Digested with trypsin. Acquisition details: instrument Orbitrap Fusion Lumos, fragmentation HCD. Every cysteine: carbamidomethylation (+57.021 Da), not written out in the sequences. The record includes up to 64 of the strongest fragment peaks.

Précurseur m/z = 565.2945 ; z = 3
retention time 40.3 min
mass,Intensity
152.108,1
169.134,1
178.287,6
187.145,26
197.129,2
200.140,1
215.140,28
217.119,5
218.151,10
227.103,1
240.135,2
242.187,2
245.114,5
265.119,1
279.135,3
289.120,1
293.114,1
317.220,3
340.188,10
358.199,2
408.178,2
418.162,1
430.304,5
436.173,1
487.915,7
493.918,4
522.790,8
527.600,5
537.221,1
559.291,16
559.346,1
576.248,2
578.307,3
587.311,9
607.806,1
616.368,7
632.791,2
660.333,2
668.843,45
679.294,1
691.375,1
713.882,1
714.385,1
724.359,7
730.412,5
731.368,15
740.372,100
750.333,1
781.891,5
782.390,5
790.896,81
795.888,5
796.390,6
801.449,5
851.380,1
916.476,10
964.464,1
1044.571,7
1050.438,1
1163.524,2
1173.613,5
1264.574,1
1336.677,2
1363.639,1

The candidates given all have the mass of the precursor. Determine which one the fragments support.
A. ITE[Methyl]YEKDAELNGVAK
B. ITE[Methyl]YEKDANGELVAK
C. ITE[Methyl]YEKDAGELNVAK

B, namely ITE[Methyl]YEKDANGELVAK. How many b and y ions match? 16 for A, 21 for B and 16 for C.

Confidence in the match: fairly confident
Marked peaks: 187.145 is a2, 197.129 is b2-H2O, 200.140 is y2-H2O, 215.140 is b2, 217.119 is int TE[Methyl]-CO, 218.151 is y2, 227.103 is int TE[Methyl]-H2O, 245.114 is int TE[Methyl], 265.119 is int YE-CO, 293.114 is int YE, 317.220 is y3, 340.188 is b3-H2O, 358.199 is b3, 408.178 is int TE[Methyl]Y, 418.162 is int E[Methyl]YE-H2O, 430.304 is y4, 436.173 is int E[Methyl]YE, 493.918 is y13^3+, 522.790 is y10^2+, 527.600 is y14^3+, 537.221 is int TE[Methyl]YE, 559.291 is precursor-H2O^3+, 559.346 is y5, 578.307 is y11-H2O^2+, 587.311 is y11^2+, 616.368 is y6, 632.791 is b11^2+, 660.333 is y12-NH3^2+, 668.843 is y12^2+, 730.412 is y7, 731.368 is y13-H2O^2+, 740.372 is y13^2+, 781.891 is y14-H2O^2+, 782.390 is y14-NH3^2+, 790.896 is y14^2+, 801.449 is y8, 916.476 is y9, 964.464 is b8, 1044.571 is y10, 1173.613 is y11, 1264.574 is b11, 1336.677 is y12